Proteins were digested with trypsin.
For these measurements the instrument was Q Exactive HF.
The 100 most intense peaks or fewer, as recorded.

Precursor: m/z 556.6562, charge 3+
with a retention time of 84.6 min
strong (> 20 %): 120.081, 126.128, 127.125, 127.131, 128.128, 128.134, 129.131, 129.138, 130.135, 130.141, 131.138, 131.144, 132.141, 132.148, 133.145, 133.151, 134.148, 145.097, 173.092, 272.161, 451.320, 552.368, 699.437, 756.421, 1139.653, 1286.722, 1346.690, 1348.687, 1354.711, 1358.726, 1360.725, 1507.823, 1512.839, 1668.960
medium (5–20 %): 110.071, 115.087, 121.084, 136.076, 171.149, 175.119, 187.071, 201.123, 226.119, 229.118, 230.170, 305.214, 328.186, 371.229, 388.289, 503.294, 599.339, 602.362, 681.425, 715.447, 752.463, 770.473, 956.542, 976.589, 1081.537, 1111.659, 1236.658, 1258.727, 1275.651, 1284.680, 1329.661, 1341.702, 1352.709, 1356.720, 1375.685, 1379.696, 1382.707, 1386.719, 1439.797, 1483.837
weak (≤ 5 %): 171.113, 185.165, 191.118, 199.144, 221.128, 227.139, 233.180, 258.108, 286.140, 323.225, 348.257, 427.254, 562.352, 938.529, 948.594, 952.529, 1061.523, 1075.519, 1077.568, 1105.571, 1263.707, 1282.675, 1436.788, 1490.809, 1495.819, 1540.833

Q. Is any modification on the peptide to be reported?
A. Yes; a TMTpro tag on K13.

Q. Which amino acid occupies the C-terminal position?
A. K (lysine).

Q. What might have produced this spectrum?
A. {"TAVVIDLGEAFTK(tmtpro)": "99%"}

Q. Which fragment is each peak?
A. y(1) 451.320, y(2) 552.368, y(3) 699.437, y(4) 770.473, y(6) 956.542, b(2) 173.092, b(3) 272.161, b(4) 371.229, b(6) 599.339, y(3)-H2O 681.425, y(4)-H2O 752.463, y(6)-H2O 938.529, a(2) 145.097, internal GEA 258.108, internal DLG 286.140, internal VID 328.186, internal VVID 427.254, immonium F 120.081, whole tag 305.214, reporter 126.128, reporter 127.125, reporter 127.131, reporter 128.128, reporter 128.134, reporter 129.131, reporter 129.138, reporter 130.135, reporter 130.141, reporter 131.138, reporter 131.144, reporter 132.141, reporter 132.148, reporter 133.145, reporter 133.151, reporter 134.148, immonium F isotope 121.084

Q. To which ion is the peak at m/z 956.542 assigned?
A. m/z 956.542 is y(6): the last 6 residues (GEAFTK), charge 1+.

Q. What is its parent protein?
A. Actin related protein 10 (Actr10, A0A8I6A8R4), residues 14 to 26.

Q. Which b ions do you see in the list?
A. b2, b3, b4 and b6.

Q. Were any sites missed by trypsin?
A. Zero missed sites.